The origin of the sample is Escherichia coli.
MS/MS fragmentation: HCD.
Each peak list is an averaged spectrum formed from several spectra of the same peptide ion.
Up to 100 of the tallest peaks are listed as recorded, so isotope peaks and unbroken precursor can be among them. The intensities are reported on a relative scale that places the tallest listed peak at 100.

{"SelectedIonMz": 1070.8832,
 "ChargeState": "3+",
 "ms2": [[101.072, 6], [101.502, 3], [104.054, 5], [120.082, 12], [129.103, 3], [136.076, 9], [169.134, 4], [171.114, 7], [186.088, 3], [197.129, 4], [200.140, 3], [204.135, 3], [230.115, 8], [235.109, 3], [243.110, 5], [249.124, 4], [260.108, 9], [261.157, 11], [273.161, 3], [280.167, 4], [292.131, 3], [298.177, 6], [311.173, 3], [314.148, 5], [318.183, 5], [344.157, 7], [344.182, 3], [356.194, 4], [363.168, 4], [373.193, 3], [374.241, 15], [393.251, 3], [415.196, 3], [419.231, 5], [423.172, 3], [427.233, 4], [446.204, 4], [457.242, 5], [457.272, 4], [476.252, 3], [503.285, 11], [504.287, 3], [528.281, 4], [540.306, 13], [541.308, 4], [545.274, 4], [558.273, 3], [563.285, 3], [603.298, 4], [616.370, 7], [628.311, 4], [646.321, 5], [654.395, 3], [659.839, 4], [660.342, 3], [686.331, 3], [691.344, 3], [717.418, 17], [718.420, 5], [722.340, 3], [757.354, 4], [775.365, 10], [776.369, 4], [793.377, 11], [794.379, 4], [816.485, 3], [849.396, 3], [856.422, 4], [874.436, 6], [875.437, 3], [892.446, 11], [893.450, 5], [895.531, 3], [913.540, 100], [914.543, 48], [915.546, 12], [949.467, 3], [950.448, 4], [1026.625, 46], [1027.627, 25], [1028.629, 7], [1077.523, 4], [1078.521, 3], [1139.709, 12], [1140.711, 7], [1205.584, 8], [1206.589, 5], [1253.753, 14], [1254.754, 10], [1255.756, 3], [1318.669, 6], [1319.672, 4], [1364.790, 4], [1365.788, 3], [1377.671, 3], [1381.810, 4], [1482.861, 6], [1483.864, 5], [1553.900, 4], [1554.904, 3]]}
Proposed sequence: AFTGSTEVGQQIM(+15.99)QYATQNIIPVTLELGGK (0.99)
PTMs: oxidation on M13
Elemental formula: C141H228N36O47S
Matched intensity: 77%
Cleavages seen: 15 of 29
Order taken from the database: A1-V8, G9-Y15, G29-K30
Peak assignments:
mz,ion
204.14,y_2
261.16,y_3
374.24,y_4
503.29,y_5
616.37,y_6
717.42,y_7
816.49,y_8
913.54,y_9
457.27,y_9++
1026.63,y_10
1139.71,y_11
1253.75,y_12
1381.81,y_13
1482.86,y_14
1553.90,y_15
793.38,b_8
129.10,y_1-H2O
895.53,y_9-H2O
1364.79,y_13-NH3
446.20,b_5-H2O
775.37,b_8-H2O
169.13,int(PV-CO)
171.11,int(LG)
186.09,int(GQ)
197.13,int(PV)
230.12,int(TQ)
235.11,int(YA)
243.11,int(QN)
249.12,int(FT)
280.17,int(PVT-H2O)
292.13,int(QY)
298.18,int(PVT)
314.15,int(GQQ)
344.16,int(TQN)
344.18,int(TLE)
356.19,int(QNI)
363.17,int(QYA)
415.20,int(ATQN)
427.23,int(GQQI)
457.24,int(TQNI)
540.31,int(PVTLE)
101.07,Q immonium
104.05,M immonium
120.08,F immonium
136.08,Y immonium
504.29,y_5 13C
541.31,int(PVTLE) 13C
718.42,y_7 13C
776.37,b_8-H2O 13C
794.38,b_8 13C
914.54,y_9 13C
915.55,y_9 13C2
1027.63,y_10 13C
1028.63,y_10 13C2
1140.71,y_11 13C
1254.75,y_12 13C
1255.76,y_12 13C2
1365.79,y_13-NH3 13C
1483.86,y_14 13C
1554.90,y_15 13C